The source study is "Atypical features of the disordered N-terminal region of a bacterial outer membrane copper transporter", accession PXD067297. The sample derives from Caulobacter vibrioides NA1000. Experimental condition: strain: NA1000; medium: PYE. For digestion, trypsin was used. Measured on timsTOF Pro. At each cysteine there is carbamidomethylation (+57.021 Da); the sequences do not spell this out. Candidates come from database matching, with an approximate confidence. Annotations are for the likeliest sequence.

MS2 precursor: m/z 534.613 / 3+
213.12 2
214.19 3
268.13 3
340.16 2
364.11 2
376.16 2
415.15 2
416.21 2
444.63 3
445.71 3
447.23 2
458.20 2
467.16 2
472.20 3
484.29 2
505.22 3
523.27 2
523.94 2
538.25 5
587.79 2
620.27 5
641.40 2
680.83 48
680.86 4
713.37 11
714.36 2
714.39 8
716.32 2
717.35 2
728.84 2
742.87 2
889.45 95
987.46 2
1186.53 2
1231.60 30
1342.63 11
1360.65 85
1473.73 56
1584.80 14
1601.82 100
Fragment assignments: 620.27: y5, 889.45: y7, 587.79: y10(2+), 1231.60: y11, 1360.65: y12, 680.83: y12(2+), 1473.73: y13, 713.37: b7, 714.36: b13(2+), 987.46: y8-NH3, 1342.63: y12-H2O, 728.84: y13-NH3(2+), 214.19: a2, 1601.82: prec
Peptide: KIEGVADIRDESNR, very high, 99%
Mods: none
Elemental formula: C65H112N22O25
Calculated mass: 1600.8169 Da
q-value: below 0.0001
Precursor neutral mass: 1600.817 Da
Order not fixed by the main ion series: V5-D7, I8-R9, D10-N13